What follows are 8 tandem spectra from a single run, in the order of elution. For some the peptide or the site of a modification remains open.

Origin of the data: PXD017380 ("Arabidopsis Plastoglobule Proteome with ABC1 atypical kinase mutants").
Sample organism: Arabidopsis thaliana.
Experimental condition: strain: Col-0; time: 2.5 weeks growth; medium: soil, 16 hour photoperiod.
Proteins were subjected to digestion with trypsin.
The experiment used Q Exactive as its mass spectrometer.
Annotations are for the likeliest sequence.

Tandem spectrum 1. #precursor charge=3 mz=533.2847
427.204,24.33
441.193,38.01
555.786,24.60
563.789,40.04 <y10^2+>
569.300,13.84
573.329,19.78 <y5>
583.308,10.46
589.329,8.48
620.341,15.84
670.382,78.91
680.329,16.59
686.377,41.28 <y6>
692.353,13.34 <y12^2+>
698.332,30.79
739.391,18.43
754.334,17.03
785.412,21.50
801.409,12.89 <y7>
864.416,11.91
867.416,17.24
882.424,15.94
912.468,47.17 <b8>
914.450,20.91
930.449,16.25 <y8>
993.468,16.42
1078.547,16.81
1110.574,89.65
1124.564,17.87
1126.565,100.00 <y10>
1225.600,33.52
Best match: TIEKPVEDP[Oxidation]SELPK
ID confidence: 0.40
Other possibilities: TIEKPVEDPSELP[Oxidation]K, probability 0.30
Positional isomers that this scan does not fully resolve.

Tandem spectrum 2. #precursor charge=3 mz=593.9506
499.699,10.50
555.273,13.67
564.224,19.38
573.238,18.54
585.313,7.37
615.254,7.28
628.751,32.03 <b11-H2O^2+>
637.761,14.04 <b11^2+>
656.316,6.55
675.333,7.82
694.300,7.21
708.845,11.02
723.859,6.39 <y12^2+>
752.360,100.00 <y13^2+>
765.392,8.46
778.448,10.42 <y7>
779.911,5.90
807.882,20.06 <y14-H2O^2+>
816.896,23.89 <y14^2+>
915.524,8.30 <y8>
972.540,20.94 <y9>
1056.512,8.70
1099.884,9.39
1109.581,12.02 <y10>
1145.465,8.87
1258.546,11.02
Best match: FEGC[Propionamide]YHGHANSFLVK
ID confidence: 0.70

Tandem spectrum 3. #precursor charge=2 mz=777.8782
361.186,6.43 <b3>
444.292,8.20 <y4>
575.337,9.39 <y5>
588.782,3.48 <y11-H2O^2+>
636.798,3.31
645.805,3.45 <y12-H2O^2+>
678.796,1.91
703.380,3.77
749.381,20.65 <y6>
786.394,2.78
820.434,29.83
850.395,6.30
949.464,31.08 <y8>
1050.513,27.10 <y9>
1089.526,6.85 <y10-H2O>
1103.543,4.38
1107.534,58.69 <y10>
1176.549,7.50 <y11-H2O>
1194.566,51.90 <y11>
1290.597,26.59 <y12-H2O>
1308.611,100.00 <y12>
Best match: FVNSGTEAC[Propionamide]MGVLR
ID confidence: 0.75

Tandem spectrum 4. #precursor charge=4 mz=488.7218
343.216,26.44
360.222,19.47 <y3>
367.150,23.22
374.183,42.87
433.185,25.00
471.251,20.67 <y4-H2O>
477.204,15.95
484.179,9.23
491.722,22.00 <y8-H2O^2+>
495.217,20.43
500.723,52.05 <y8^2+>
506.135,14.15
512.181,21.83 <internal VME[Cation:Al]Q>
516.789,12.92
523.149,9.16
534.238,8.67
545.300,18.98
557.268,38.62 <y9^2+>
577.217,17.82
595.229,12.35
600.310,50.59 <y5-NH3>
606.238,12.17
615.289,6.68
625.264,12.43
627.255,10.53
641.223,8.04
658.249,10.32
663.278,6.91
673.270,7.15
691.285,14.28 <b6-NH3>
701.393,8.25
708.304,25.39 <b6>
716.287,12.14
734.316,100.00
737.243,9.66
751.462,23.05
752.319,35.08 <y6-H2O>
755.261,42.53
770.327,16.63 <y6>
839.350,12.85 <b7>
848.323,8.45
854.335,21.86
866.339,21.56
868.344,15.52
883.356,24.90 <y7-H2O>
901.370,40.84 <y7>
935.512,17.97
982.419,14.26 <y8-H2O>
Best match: LMEYGNMLVMEQENVK, carrying an aluminium ion in place of three protons (+23.958 Da) at an undetermined site
ID confidence: 0.40

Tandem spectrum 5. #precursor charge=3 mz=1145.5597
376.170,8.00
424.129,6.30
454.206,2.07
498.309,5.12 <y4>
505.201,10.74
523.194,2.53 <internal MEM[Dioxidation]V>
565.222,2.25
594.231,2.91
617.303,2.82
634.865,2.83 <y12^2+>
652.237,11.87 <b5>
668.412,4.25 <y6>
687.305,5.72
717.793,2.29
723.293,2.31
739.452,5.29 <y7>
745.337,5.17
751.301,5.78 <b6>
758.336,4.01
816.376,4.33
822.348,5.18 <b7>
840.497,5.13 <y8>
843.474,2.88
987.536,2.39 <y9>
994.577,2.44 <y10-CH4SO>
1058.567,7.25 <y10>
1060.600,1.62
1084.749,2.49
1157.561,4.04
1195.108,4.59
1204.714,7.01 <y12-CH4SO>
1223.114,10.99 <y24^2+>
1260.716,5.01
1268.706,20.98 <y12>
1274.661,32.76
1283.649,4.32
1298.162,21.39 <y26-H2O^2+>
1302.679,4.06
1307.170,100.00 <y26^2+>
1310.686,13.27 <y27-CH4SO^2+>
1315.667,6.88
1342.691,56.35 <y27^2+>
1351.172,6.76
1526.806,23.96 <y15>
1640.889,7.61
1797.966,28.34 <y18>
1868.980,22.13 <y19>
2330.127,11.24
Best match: DIMEM[Dioxidation]VAPAGPMYQAGTLSGNPLAM[Oxidation]TAGIHTLK
ID confidence: 0.25
Other possibilities: DIM[Dioxidation]EMVAPAGPMYQAGTLSGNPLAM[Oxidation]TAGIHTLK, probability 0.15
Positional isomers that this scan does not fully resolve.

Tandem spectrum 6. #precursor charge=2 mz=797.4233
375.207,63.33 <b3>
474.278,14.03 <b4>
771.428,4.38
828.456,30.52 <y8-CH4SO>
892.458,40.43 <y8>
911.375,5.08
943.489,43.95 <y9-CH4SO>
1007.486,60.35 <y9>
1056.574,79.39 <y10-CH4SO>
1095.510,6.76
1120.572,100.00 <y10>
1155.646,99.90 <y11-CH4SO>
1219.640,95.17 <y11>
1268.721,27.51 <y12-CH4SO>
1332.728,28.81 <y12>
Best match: NFIVIDGSM[Oxidation]AELIR
ID confidence: 0.90
Formula: C70H116N18O22S
Error: +5.5 ppm
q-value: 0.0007
Stretches of unproven order: N1-F2, G7-R14

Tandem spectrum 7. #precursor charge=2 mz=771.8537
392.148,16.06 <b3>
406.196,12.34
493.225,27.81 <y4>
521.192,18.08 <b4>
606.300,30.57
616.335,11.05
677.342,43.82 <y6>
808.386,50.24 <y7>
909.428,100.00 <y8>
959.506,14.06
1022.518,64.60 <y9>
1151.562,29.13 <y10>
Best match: DEFELTMALSGC[Carbamidomethyl]R[Methyl]
ID confidence: 0.85
Formula: C64H103N17O23S2
Error: +4.8 ppm
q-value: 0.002
Stretches of unproven order: D1-F3, A8-L9, S10-R13

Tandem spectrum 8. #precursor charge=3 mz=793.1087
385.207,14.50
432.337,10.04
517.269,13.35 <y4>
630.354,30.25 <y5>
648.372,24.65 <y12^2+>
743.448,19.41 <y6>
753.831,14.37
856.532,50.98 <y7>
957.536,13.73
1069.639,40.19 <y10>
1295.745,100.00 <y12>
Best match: GPEVESLVASLPEGGVLLLENVR
ID confidence: 0.90
Formula: C105H177N27O35
Error: +6.0 ppm
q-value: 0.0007
Protein: Phosphoglycerate kinase 1, chloroplastic (PGK1, Q9LD57)
Peptide ends: one end was not made by the enzyme
Stretches of unproven order: G1-L11, P12-E13, G14-V16, E20-R23